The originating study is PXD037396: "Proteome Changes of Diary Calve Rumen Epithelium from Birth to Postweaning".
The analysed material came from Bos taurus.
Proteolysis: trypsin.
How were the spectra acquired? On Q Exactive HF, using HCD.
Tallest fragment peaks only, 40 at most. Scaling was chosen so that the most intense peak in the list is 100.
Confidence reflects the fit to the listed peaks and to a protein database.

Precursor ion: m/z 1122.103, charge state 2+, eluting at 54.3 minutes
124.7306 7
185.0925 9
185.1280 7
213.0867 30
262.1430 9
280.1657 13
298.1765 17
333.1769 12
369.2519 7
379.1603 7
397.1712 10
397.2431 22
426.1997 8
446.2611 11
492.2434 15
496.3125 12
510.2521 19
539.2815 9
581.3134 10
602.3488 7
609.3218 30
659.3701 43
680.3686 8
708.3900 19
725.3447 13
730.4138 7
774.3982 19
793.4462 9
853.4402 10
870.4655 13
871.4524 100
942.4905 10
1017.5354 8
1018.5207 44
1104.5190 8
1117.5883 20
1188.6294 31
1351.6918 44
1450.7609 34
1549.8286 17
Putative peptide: LAPDPSLVVYAVFPN(+0.98)GGVIADK - firm
PTMs: deamidation on N15; Chemical formula: C105H163N23O31; Calculated monoisotopic mass: 2242.1885 Da; Backbone bonds with an ion: 14 of 21; From protein: Alpha-2-macroglobulin like 1 (A2ML1, F1MB32); Taxon: Bos taurus; Observed mass: 2242.191 Da; Stretches of unproven order: L1-A2, P3-L7, G17-V18, D21-K22
Explained peaks: 185.0925 [internal PS]; 185.1280 [b2]; 213.0867 [internal PD]; 262.1430 [y2]; 280.1657 [internal PSL-H2O]; 298.1765 [internal PSL]; 333.1769 [y3]; 397.1712 [internal PDPS]; 397.2431 [internal PSLV]; 426.1997 [internal PN(+0.98)GGV]; 446.2611 [y4]; 496.3125 [internal PSLVV]; 510.2521 [internal PDPSL]; 539.2815 [internal PN(+0.98)GGVI]; 602.3488 [y6]; 609.3218 [internal PDPSLV]; 659.3701 [y7]; 774.3982 [y8]; 793.4462 [b8]; 853.4402 [y9-H2O]; 871.4524 [y9]; 1018.5207 [y10]; 1117.5883 [y11]; 1188.6294 [y12]; 1351.6918 [y13]; 1450.7609 [y14]; 1549.8286 [y15]